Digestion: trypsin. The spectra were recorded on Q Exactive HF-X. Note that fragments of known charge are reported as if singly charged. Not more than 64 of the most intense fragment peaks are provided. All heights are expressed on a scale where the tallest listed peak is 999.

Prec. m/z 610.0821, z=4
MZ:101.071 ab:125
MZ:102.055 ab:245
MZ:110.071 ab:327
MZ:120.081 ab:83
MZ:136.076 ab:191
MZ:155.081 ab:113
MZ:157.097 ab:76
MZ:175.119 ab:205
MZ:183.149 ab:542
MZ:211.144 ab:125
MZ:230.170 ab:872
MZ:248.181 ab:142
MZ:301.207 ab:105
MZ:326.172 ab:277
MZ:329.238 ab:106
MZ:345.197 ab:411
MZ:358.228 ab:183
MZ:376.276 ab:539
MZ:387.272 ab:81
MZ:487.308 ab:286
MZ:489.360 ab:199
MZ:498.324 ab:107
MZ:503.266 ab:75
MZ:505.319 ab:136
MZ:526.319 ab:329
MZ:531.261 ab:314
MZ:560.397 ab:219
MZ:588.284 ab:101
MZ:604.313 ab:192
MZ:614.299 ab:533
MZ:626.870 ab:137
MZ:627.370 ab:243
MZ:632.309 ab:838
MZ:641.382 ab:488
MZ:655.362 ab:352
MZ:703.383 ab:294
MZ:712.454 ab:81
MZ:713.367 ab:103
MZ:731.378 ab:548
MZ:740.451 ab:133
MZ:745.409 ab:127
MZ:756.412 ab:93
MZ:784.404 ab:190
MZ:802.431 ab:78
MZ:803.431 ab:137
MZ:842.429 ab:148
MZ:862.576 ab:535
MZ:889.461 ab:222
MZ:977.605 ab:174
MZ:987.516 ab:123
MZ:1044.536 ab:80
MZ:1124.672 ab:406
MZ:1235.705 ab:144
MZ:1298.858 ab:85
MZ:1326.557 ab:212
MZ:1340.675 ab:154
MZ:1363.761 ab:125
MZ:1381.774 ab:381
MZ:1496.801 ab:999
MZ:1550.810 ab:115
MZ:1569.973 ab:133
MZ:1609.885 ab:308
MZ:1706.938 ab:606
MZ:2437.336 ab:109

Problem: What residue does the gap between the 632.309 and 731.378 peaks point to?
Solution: With a residue mass of 99.068, valine (V) matches the gap of 99.069.

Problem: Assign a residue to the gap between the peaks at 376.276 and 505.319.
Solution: gap=129.043; residue=glutamate (E); residue mass=129.043

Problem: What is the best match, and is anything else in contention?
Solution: [+229.1629]-N[+0.9840]GETVPIDEQFDK[+229.1629]EK[+229.1629] (near certain, 99%)

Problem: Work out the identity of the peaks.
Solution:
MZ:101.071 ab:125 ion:imm. Q
MZ:102.055 ab:245 ion:imm. E
MZ:110.071 ab:327 ion:?
MZ:120.081 ab:83 ion:imm. F
MZ:136.076 ab:191 ion:?
MZ:155.081 ab:113 ion:?
MZ:157.097 ab:76 ion:?
MZ:175.119 ab:205 ion:?
MZ:183.149 ab:542 ion:PI-CO internal
MZ:211.144 ab:125 ion:PI internal
MZ:230.170 ab:872 ion:cleaved tag
MZ:248.181 ab:142 ion:?
MZ:301.207 ab:105 ion:?
MZ:326.172 ab:277 ion:PID internal
MZ:329.238 ab:106 ion:?
MZ:345.197 ab:411 ion:b1
MZ:358.228 ab:183 ion:?
MZ:376.276 ab:539 ion:y1
MZ:387.272 ab:81 ion:?
MZ:487.308 ab:286 ion:y2-H2O
MZ:489.360 ab:199 ion:?
MZ:498.324 ab:107 ion:?
MZ:503.266 ab:75 ion:a3
MZ:505.319 ab:136 ion:y2
MZ:526.319 ab:329 ion:?
MZ:531.261 ab:314 ion:b3
MZ:560.397 ab:219 ion:?
MZ:588.284 ab:101 ion:?
MZ:604.313 ab:192 ion:a4
MZ:614.299 ab:533 ion:b4-H2O
MZ:626.870 ab:137 ion:y6^2
MZ:627.370 ab:243 ion:?
MZ:632.309 ab:838 ion:b4
MZ:641.382 ab:488 ion:?
MZ:655.362 ab:352 ion:?
MZ:703.383 ab:294 ion:a5
MZ:712.454 ab:81 ion:?
MZ:713.367 ab:103 ion:b5-H2O
MZ:731.378 ab:548 ion:b5
MZ:740.451 ab:133 ion:?
MZ:745.409 ab:127 ion:?
MZ:756.412 ab:93 ion:?
MZ:784.404 ab:190 ion:?
MZ:802.431 ab:78 ion:?
MZ:803.431 ab:137 ion:?
MZ:842.429 ab:148 ion:?
MZ:862.576 ab:535 ion:y3
MZ:889.461 ab:222 ion:?
MZ:977.605 ab:174 ion:y4
MZ:987.516 ab:123 ion:?
MZ:1044.536 ab:80 ion:?
MZ:1124.672 ab:406 ion:y5
MZ:1235.705 ab:144 ion:y6-NH3
MZ:1298.858 ab:85 ion:?
MZ:1326.557 ab:212 ion:?
MZ:1340.675 ab:154 ion:?
MZ:1363.761 ab:125 ion:y7-H2O
MZ:1381.774 ab:381 ion:y7
MZ:1496.801 ab:999 ion:y8
MZ:1550.810 ab:115 ion:?
MZ:1569.973 ab:133 ion:?
MZ:1609.885 ab:308 ion:y9
MZ:1706.938 ab:606 ion:y10
MZ:2437.336 ab:109 ion:?

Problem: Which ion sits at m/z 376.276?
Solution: The ion y1 accounts for m/z 376.276: the last residue (K), charge 1+.